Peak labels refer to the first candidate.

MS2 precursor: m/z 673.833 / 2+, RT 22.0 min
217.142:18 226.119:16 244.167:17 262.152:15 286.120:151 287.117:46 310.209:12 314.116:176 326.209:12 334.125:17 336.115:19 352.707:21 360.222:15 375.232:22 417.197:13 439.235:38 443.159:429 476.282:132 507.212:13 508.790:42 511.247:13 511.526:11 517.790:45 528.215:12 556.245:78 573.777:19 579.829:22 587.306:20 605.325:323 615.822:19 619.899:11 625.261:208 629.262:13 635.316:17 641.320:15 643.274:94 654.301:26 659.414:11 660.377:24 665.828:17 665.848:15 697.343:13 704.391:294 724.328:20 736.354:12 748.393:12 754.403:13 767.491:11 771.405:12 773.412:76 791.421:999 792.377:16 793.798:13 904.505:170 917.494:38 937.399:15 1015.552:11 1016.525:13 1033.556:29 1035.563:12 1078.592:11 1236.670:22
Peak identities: y2 = 262.152, a3 = 286.120, b3 = 314.116, y6^2 = 352.707, y3 = 375.232, internal-SVET = 417.197, b4 = 443.159, y4 = 476.282, b5 = 556.245, y5-H2O = 587.306, y5 = 605.325, b6-H2O = 625.261, b6 = 643.274, y6 = 704.391, b7-H2O = 724.328, y7-H2O = 773.412, y7 = 791.421, y8 = 904.505, y9-H2O = 1015.552, y9-NH3 = 1016.525, y9 = 1033.556
First choice: C(+39.99)GIEISVETISR (confidence 0.70); alternatively another sequence or form (confidence 0.30)

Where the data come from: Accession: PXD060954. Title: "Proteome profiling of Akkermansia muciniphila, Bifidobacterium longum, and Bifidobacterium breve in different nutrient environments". organism=Akkermansia muciniphila ATCC BAA-835. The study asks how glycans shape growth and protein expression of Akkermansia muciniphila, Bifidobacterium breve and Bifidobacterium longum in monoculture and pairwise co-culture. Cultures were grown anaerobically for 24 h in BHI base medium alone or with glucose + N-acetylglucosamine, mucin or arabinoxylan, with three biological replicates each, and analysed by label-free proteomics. Recorded for this sample: strain: ATCC BAA-835; treatment: monoculture; medium: BHI base medium; material: cell pellet; time: 24 h. Proteins were cut into peptides with trypsin. Acquired on timsTOF Pro.